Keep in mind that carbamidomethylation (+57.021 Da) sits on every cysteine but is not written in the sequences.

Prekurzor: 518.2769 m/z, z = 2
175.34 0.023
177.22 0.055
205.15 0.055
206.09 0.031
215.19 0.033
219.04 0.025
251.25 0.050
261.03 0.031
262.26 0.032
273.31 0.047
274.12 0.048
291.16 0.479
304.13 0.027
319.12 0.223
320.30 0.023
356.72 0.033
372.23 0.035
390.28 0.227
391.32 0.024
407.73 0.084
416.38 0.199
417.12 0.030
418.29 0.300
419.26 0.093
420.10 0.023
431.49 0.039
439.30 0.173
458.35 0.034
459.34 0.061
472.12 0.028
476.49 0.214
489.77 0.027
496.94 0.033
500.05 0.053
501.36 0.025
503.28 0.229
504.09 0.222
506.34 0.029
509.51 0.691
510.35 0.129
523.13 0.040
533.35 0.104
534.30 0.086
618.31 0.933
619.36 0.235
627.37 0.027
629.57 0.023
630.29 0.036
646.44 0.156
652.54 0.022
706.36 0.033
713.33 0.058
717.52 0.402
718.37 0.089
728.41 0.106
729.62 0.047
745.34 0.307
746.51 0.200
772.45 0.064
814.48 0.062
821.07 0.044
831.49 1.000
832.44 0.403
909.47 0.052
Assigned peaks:
a2 177.22
b2 205.15
y3-NH3 274.12
y3 or a3 291.16
b3 319.12
y4-H2O 372.23
y4 390.28
y4 isotope 391.32
y8²⁺ 416.38
b4 418.29
b4 isotope 419.26
y5 503.28
precursor-H2O²⁺ 509.51
b5 533.35
y6 618.31
y6 isotope 619.36
b6 646.44
y7 717.52
y7 isotope 718.37
b7-NH3 728.41
b7 745.34
y8 831.49
ID: GFNVDLVSGK
Reliability: 0.99
Modified residues: none | Monoisotopic mass: 1034.5397 Da | Mass error: -0.4 ppm | Bond coverage: 6 of 9 | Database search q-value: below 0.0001 | Neutral mass: 1034.539 Da | Order not fixed by the main ion series: G1-F2, S8-K10

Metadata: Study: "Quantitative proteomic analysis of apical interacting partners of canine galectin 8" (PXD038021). This one is from Canis lupus familiaris. Sample conditions: treatment: GST-galectin 8 pull-down; extract: apical biotinylation and two-step affinity purification. Cleaved with trypsin. Fragmentation was carried out by CID, with LTQ Orbitrap Elite as the instrument. MS2 resolution: low (0.5 m/z tolerance).